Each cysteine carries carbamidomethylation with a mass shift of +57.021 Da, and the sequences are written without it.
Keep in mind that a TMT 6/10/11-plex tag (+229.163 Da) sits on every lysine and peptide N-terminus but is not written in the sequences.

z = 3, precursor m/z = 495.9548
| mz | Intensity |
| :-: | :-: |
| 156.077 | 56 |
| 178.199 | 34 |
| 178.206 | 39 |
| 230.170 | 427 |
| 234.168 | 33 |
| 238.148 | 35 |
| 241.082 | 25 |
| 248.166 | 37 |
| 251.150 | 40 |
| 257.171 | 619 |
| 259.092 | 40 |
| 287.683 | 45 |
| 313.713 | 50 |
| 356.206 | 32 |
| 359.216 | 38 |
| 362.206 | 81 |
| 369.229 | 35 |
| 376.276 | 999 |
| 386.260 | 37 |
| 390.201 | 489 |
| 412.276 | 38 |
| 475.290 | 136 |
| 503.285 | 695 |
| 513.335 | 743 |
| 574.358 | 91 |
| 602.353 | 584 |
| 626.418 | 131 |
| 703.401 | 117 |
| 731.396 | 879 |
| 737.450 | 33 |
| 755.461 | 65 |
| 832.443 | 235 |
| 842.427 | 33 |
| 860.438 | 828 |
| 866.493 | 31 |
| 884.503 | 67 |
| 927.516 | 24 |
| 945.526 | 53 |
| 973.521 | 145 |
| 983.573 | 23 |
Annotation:
| m/z | ion |
|---|---|
| 376.276 | y1+ +K |
| 513.335 | y2+ +H |
| 257.171 | y2++ |
| 626.418 | y3+ +L |
| 313.713 | y3++ |
| 755.461 | y4+ +E |
| 884.503 | y5+ +E |
| 983.573 | y6+ +V |
| 390.201 | b1+ +C |
| 503.285 | b2+ +L |
| 602.353 | b3+ +V |
| 731.396 | b4+ +E |
| 860.438 | b5+ +E |
| 973.521 | b6+ +L |
| 737.450 | y4-H2O+ |
| 369.229 | y4-H2O++ |
| 866.493 | y5-H2O+ |
| 842.427 | b5-H2O+ |
| 362.206 | a1+ |
| 475.290 | a2+ |
| 574.358 | a3+ |
| 703.401 | a4+ |
| 832.443 | a5+ |
| 945.526 | a6+ |
| 241.082 | internal-EE-H2O |
| 251.150 | internal-LH |
| 259.092 | internal-EE |
| 230.170 | intact tag |
Shortlist: {"CLVEELHK": "99%"}
PTMs: only the fixed ones; Molecular formula: C60[13C]8H114N14[15N]2O18S; Theoretical neutral mass: 1484.8427 Da; Error: -0.1 ppm; Backbone bonds with an ion: 7 of 7; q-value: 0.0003; Protein: Cytochrome P450 2C44 (Cyp2c23, E9Q5K4); Species: Mus musculus; Precursor neutral mass: 1484.843 Da; Residues whose order the peaks leave open: none

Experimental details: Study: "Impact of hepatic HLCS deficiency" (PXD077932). Origin (species): Mus musculus. Recorded for this sample: run type: fraction series; material: liver; genotype: Hlcs floxed; time: 24 h fasted; tmt mix: eGFP-injected control and iCre-injected Hlcs liver knockout; fraction: 3. Protease for the digest: trypsin. The peptide ions were fragmented by HCD; the mass spectrometer was Orbitrap Fusion Lumos.